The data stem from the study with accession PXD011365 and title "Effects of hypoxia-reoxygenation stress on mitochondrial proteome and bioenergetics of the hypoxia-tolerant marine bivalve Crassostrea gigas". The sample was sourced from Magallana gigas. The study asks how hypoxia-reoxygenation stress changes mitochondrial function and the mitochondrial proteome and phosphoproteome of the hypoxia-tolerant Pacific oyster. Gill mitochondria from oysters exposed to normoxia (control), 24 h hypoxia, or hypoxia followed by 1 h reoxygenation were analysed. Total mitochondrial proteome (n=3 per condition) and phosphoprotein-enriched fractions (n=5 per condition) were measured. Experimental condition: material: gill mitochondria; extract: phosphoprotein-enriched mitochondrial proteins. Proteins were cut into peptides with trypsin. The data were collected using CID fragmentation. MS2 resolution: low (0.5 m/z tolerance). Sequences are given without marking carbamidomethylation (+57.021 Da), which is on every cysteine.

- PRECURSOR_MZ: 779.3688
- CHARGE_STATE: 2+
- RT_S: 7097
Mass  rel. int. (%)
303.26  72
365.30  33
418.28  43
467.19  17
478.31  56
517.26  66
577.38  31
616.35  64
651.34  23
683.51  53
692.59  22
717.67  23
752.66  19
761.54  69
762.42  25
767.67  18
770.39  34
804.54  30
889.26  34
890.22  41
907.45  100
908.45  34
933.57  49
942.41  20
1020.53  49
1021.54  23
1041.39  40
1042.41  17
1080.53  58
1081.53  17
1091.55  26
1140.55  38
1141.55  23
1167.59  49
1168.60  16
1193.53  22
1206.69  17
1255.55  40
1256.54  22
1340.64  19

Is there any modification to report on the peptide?
No modification to report.

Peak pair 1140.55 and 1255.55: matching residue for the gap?
The observed gap, 115.00, agrees with the residue mass of aspartate (D), 115.03.

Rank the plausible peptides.
YGMDALQYVVDQR (99%)

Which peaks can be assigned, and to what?
303.26: y2; 418.28: y3; 467.19: b4; 517.26: y4; 616.35: y5; 651.34: b6; 770.39: p-H2O(2+); 907.45: y7; 908.45: y7 13C; 942.41: b8; 1020.53: y8; 1021.54: y8 13C; 1041.39: b9; 1042.41: b9 13C; 1091.55: y9; 1140.55: b10; 1141.55: b10 13C; 1206.69: y10; 1255.55: b11; 1256.54: b11 13C

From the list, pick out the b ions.
b4, b6, b8, b9, b10 and b11.